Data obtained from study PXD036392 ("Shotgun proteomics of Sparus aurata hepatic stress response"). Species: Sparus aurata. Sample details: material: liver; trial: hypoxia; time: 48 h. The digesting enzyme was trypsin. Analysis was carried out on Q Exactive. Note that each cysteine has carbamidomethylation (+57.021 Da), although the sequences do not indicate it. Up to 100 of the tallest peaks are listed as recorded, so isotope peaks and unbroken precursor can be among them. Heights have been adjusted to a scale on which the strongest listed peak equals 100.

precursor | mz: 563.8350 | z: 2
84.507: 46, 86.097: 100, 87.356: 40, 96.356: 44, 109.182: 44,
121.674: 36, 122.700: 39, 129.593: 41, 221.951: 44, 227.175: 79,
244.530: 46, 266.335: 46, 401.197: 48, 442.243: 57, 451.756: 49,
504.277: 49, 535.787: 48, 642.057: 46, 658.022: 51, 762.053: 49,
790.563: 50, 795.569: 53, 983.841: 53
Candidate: LLLPWLESR (0.90)
Theoretical neutral mass: 1125.6546 Da; Mass error: +0.7 ppm; Share of listed intensity explained: 25%; Backbone bonds with an ion: 2 of 8; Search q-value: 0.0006; Observed mass: 1125.655 Da; Order not fixed by the main ion series: L3-W5, L6-R9
Peak identities: 504.277 y4, 227.175 b2, 442.243 y7-NH3 2+, 86.097 imm. L/I